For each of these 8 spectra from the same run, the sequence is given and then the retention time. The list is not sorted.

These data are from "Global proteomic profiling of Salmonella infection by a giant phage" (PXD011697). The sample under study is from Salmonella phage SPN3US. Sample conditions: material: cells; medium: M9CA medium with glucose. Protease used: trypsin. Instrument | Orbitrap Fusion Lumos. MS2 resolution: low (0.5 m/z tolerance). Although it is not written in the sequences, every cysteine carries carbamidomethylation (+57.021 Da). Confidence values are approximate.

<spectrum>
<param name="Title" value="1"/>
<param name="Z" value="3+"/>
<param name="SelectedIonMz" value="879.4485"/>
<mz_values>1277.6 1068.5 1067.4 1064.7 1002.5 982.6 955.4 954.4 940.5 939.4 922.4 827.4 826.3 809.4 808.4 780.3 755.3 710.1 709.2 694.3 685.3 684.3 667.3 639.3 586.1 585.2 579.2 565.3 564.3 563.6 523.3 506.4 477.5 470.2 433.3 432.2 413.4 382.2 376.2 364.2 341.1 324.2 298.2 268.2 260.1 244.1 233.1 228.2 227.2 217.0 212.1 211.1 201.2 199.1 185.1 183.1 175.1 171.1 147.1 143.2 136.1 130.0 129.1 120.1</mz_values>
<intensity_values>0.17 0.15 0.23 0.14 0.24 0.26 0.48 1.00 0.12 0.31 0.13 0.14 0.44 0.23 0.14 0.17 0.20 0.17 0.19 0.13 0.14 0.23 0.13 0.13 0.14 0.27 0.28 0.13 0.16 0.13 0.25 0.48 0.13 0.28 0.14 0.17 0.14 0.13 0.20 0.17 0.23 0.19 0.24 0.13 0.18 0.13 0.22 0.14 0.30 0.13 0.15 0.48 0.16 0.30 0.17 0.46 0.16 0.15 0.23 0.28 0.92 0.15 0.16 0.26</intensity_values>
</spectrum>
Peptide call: GIPNEEDVAALYSPILPYDFWVK (fairly confident, 95%)
What each peak is: 147.1 y1 | 432.2 y3 | 579.2 y4 | 694.3 y5 | 954.4 y7 | 1067.4 y8 | 1277.6 y10 | 639.3 y10 2+ | 171.1 b2 | 268.2 b3 | 382.2 b4 | 755.3 b7 | 364.2 b4-H2O | 143.2 a2 | 826.3 a8 | 120.1 immonium F | 136.1 immonium Y | 955.4 y7 iso1 | 1068.5 y8 iso1
tR = 111.2 min

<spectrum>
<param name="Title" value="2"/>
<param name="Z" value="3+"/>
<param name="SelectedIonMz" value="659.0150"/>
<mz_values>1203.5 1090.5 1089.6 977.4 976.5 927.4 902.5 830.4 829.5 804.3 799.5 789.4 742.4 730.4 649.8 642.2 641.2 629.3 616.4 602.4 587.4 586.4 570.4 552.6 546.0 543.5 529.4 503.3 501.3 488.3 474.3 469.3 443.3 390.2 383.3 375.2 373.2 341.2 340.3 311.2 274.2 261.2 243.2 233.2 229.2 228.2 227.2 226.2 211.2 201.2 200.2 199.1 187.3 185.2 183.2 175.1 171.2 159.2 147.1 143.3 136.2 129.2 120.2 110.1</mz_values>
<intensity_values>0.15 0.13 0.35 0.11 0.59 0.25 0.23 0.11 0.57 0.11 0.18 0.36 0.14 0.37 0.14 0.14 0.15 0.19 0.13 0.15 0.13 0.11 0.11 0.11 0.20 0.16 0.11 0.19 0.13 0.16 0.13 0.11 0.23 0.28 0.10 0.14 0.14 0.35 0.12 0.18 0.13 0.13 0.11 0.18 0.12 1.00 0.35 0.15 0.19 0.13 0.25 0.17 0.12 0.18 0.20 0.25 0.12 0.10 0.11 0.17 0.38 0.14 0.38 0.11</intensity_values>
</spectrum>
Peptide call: GLYSAPELELLCQQVVR (confident, 99%)
What each peak is: 175.1 y1 | 274.2 y2 | 373.2 y3 | 187.3 y3 2+ | 501.3 y4 | 629.3 y5 | 789.4 y6 | 902.5 y7 | 742.4 y12 2+ | 171.2 b2 | 474.3 b5-H2O | 143.3 a2 | 136.2 immonium Y
tR = 89.9 min

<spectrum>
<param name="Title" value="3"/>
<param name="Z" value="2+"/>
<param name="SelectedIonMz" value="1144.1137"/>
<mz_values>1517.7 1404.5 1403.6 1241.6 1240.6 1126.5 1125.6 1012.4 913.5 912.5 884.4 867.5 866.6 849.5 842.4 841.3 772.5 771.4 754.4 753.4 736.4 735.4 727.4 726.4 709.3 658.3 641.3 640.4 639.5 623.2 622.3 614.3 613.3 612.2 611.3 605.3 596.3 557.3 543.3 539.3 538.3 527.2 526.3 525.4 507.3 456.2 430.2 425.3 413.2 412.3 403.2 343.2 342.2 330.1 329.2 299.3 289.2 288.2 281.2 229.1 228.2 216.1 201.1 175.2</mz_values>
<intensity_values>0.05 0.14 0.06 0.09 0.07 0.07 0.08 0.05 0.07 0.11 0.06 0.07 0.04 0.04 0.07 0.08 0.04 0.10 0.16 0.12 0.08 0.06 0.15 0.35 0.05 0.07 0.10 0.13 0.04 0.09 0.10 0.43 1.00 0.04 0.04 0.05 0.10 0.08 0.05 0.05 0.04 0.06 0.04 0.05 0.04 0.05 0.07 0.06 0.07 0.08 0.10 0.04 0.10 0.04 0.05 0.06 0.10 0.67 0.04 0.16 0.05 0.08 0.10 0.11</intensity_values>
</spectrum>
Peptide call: DLINTTLIYDNVADIPIDLR (confident, 99%)
What each peak is: 175.2 y1 | 288.2 y2 | 403.2 y3 | 613.3 y5 | 726.4 y6 | 841.3 y7 | 912.5 y8 | 1125.6 y10 | 1240.6 y11 | 1403.6 y12 | 229.1 b2 | 342.2 b3 | 456.2 b4 | 557.3 b5 | 658.3 b6 | 771.4 b7 | 884.4 b8 | 596.3 y5-NH3 | 709.3 y6-NH3 | 539.3 b5-H2O | 640.4 b6-H2O | 753.4 b7-H2O | 754.4 b7-NH3 | 866.6 b8-H2O | 867.5 b8-NH3 | 201.1 a2 | 614.3 y5 iso1 | 727.4 y6 iso1 | 772.5 b7 iso1 | 913.5 y8 iso1
tR = 110.9 min

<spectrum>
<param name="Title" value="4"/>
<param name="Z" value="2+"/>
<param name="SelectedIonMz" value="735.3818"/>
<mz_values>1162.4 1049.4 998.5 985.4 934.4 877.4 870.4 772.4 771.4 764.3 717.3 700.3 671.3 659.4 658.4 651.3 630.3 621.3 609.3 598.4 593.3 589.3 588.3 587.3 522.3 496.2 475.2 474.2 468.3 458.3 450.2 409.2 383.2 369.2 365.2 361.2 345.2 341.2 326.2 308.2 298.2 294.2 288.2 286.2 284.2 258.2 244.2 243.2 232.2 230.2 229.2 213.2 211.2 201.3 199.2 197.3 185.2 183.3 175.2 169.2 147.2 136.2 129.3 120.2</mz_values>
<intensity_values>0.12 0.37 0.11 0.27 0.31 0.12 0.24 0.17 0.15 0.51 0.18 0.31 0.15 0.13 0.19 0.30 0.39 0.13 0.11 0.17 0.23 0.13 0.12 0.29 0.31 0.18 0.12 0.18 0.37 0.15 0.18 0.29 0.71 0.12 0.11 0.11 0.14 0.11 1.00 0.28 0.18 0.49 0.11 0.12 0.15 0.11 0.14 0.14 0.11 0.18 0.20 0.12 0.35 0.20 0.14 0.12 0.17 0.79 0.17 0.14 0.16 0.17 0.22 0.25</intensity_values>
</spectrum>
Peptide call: (-17.03)-QVPLDGILELDM(+15.99)K (confident, 99%)
What each peak is: 147.2 y1 | 294.2 y2 | 409.2 y3 | 522.3 y4 | 651.3 y5 | 764.3 y6 | 877.4 y7 | 934.4 y8 | 1049.4 y9 | 1162.4 y10 | 630.3 y11 2+ | 211.2 b2 | 308.2 b3 | 593.3 b6 | 183.3 a2
tR = 93.5 min

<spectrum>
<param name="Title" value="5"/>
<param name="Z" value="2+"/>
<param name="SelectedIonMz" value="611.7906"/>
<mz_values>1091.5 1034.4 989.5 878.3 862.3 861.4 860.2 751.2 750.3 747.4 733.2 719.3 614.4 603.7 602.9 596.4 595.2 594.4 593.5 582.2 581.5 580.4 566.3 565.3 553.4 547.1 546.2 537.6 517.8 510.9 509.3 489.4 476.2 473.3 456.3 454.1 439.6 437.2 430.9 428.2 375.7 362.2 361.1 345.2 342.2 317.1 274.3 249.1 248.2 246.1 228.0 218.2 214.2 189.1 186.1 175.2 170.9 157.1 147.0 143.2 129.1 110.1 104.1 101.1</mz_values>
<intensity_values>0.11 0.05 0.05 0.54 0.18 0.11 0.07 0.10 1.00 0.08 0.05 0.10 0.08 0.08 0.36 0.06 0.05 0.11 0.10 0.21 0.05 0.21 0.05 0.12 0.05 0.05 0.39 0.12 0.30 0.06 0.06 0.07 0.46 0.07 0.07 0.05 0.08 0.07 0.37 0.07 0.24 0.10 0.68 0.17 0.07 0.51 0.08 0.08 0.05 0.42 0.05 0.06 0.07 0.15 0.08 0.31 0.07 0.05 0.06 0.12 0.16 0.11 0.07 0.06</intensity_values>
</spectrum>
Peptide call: MGGVQHHDSVR (confident, 99%)
What each peak is: 175.2 y1 | 361.1 y3 | 476.2 y4 | 750.3 y6 | 375.7 y6 2+ | 878.3 y7 | 439.6 y7 2+ | 489.4 y8 2+ | 1034.4 y9 | 517.8 y9 2+ | 1091.5 y10 | 546.2 y10 2+ | 189.1 b2 | 246.1 b3 | 345.2 b4 | 473.3 b5 | 747.4 b7 | 862.3 b8 | 157.1 y1-H2O | 733.2 y6-NH3 | 861.4 y7-NH3 | 170.9 b2-H2O | 228.0 b3-H2O | 456.3 b5-NH3 | 317.1 a4 | 582.2 a6 | 719.3 a7 | 602.9 prec-H2O 2+ | 110.1 immonium H | 362.2 y3 iso1 | 751.2 y6 iso1
tR = 29.9 min

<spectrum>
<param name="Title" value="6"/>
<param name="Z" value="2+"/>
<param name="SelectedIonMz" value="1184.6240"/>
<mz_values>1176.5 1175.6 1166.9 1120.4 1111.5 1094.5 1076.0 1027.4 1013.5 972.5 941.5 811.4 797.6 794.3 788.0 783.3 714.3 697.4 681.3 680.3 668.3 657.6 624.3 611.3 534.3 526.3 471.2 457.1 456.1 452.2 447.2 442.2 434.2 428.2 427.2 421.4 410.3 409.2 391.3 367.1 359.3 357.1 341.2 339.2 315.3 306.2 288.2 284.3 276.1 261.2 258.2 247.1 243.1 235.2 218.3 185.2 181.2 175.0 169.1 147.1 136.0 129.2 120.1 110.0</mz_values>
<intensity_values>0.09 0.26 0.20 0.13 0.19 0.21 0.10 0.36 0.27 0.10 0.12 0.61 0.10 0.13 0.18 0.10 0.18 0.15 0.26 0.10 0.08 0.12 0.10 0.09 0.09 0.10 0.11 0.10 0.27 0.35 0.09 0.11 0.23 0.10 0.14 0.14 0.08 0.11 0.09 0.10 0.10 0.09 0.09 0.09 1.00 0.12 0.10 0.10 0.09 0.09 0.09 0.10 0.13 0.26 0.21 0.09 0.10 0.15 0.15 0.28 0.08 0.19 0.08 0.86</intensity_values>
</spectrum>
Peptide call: ALRDQLNPGEYGLFLGTAHPAK (confident, 99%)
What each peak is: 147.1 y1 | 218.3 y2 | 315.3 y3 | 452.2 y4 | 624.3 y6 | 681.3 y7 | 941.5 y9 | 1111.5 y11 | 185.2 b2 | 341.2 b3 | 456.1 b4 | 697.4 b6 | 811.4 b7 | 1094.5 b10 | 1027.4 b19 2+ | 129.2 y1-H2O | 434.2 y4-H2O | 680.3 b6-NH3 | 783.3 a7 | 794.3 y8 or b7-NH3 | 1175.6 prec-H2O 2+ | 110.0 immonium H | 120.1 immonium F | 136.0 immonium Y | 457.1 b4 iso1
tR = 72.5 min

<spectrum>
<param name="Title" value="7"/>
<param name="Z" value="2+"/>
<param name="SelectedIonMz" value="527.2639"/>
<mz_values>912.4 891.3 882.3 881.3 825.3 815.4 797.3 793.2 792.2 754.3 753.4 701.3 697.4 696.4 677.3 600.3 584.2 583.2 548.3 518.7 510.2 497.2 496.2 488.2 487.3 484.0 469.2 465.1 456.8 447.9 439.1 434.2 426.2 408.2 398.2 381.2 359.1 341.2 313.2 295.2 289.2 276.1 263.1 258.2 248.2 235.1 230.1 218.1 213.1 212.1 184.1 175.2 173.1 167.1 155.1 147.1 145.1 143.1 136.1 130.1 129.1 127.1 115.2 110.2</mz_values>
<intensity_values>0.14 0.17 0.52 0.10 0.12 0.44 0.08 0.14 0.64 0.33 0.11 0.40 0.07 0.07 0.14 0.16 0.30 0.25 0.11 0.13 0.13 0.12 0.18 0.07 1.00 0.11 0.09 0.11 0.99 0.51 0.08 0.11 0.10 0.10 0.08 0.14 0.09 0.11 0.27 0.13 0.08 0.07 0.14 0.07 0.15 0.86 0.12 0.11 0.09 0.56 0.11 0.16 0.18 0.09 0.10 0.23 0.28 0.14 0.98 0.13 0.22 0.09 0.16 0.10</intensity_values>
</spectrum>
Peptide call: ATGAGISGYEK (confident, 99%)
What each peak is: 147.1 y1 | 276.1 y2 | 439.1 y3 | 496.2 y4 | 583.2 y5 | 696.4 y6 | 753.4 y7 | 881.3 y9 | 173.1 b2 | 230.1 b3 | 129.1 y1-H2O | 258.2 y2-H2O | 155.1 b2-H2O | 212.1 b3-H2O | 145.1 a2 | 136.1 immonium Y
tR = 33.7 min

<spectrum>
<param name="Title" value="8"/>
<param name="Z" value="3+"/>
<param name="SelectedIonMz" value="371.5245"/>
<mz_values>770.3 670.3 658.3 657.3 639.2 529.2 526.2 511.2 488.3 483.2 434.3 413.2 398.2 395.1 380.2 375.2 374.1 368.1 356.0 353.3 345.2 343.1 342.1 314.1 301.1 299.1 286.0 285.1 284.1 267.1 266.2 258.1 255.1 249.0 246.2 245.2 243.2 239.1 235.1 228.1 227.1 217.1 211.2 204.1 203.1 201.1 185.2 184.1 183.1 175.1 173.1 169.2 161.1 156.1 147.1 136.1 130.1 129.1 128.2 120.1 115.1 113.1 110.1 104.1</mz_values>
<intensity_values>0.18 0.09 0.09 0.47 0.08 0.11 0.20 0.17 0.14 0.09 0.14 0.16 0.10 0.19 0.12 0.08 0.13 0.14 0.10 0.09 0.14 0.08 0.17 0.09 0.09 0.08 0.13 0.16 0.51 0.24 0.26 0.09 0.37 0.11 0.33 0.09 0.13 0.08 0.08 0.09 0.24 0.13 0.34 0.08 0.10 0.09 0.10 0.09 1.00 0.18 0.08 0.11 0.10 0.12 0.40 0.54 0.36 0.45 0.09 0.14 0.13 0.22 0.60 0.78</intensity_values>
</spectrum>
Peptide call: GGMPIMIEHK (confident, 99%)
What each peak is: 147.1 y1 | 284.1 y2 | 413.2 y3 | 526.2 y4 | 657.3 y5 | 770.3 y6 | 434.3 y7 2+ | 246.2 b3 | 129.1 y1-H2O | 266.2 y2-H2O | 395.1 y3-H2O | 104.1 immonium M | 110.1 immonium H | 658.3 y5 iso1
tR = 43.3 min